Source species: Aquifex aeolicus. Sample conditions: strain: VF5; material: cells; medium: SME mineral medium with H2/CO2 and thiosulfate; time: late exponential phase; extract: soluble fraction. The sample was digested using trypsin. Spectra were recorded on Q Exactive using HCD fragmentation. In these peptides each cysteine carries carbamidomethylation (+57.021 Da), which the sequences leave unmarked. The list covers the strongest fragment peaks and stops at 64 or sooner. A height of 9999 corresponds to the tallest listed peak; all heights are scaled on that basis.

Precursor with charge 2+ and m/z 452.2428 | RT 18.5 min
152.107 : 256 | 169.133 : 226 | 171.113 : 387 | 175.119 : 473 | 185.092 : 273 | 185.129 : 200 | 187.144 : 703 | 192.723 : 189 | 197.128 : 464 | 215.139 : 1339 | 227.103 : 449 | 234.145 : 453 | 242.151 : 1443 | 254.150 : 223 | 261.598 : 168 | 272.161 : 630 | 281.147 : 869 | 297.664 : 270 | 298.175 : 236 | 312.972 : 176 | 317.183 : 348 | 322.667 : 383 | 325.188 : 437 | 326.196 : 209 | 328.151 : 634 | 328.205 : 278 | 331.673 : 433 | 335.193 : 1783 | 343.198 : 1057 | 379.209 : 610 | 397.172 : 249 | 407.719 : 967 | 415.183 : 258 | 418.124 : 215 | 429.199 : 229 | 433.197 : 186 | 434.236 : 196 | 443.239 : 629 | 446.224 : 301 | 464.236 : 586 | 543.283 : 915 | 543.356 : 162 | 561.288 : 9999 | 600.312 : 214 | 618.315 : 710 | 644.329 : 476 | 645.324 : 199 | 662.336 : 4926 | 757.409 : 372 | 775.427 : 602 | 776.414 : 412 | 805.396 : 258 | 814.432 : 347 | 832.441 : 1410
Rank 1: AGLTPETSK
ID confidence: 0.99
Competing matches: none
PTMs: none
Theoretical neutral mass: 902.4709 Da
Precursor error: +0.1 ppm
Bond coverage: 7 of 8
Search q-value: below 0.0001
Source protein: Uncharacterized protein aq_928 (aq_928, O67071)
Protein positions: 111-119
Residues the ladder does not order: S8-K9
Assignments:
| m/z | ion |
|---|---|
| 171.113 | GL internal |
| 187.144 | LT-CO internal |
| 197.128 | LT-H2O internal |
| 215.139 | LT internal |
| 227.103 | PE internal |
| 234.145 | y_2 |
| 242.151 | b_3 |
| 254.150 | GLT-H2O internal |
| 272.161 | GLT internal |
| 281.147 | y_5++ |
| 317.183 | y_3-H2O |
| 322.667 | y_6-H2O++ |
| 325.188 | b_4-H2O |
| 328.151 | TPE internal |
| 331.673 | y_6++ |
| 335.193 | y_3 |
| 343.198 | b_4 |
| 379.209 | y_7-H2O++ |
| 407.719 | y_8-H2O++ |
| 415.183 | PETS internal |
| 429.199 | TPET internal |
| 443.239 | parent-H2O++ |
| 446.224 | y_4-H2O |
| 464.236 | y_4 |
| 543.283 | y_5-H2O |
| 561.288 | y_5 |
| 644.329 | y_6-H2O |
| 662.336 | y_6 |
| 757.409 | y_7-H2O |
| 775.427 | y_7 |
| 814.432 | y_8-H2O |
| 832.441 | y_8 |